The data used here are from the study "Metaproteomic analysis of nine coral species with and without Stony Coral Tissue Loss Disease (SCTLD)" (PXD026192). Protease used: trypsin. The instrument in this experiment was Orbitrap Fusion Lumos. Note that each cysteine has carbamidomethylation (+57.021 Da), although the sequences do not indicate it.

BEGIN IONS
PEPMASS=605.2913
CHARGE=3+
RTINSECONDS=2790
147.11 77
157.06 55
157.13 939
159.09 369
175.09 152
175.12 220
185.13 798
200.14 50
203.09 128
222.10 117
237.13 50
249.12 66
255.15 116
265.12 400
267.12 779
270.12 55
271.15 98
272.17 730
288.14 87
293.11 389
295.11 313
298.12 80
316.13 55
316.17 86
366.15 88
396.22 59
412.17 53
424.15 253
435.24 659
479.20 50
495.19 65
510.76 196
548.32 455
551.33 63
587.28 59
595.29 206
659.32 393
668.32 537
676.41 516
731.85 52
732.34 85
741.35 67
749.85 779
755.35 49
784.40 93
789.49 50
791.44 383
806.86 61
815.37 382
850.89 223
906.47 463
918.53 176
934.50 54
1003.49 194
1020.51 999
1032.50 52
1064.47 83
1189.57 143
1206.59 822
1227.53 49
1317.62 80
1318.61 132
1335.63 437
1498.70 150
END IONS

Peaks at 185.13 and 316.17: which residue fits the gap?
Spacing 131.04 -> methionine (M), residue mass 131.04.

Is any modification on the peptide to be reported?
Nope.

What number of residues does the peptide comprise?
The peptide is 14 residues long.

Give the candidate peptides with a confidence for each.
LAMYEWNDDKLYPR (prob. 99%)

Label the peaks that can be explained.
y1+ = 175.12, y2+ = 272.17, y3+ = 435.24, y4+ = 548.32, y5+ = 676.41, y6+ = 791.44, y6++ = 396.22, y7+ = 906.47, y8+ = 1020.51, y8++ = 510.76, y9+ = 1206.59, y10+ = 1335.63, y10++ = 668.32, y11+ = 1498.70, y11++ = 749.85, y12++ = 815.37, y13++ = 850.89, b2+ = 185.13, b3+ = 316.17, y2-NH3+ = 255.15, y8-NH3+ = 1003.49, y9-NH3+ = 1189.57, y9-NH3++ = 595.29, y10-H2O+ = 1317.62, y10-NH3+ = 1318.61, y10-H2O++ = 659.32, y11-NH3++ = 741.35, y12-NH3++ = 806.86, a2+ = 157.13, int. AM-CO = 175.09, int. AM = 203.09, int. YE-CO = 265.12, int. MY-CO = 267.12, int. EW-CO = 288.14, int. YE = 293.11, int. MY = 295.11, int. EW-H2O = 298.12, int. EW = 316.13, int. AMY = 366.15, int. MYE = 424.15, int. YEW = 479.20, int. AMYE = 495.19, Imm-W = 159.09

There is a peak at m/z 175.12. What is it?
The peak at m/z 175.12 is y1+: the last residue (R), charge 1+.

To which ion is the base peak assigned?
That's y8+ at m/z 1020.51, in other words the last 8 residues (NDDKLYPR), charge 1+.

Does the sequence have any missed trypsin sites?
Missed sites: 1, after K10.

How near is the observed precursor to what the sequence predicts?
Since the calculated m/z is 605.2908, the error works out to +0.9 ppm.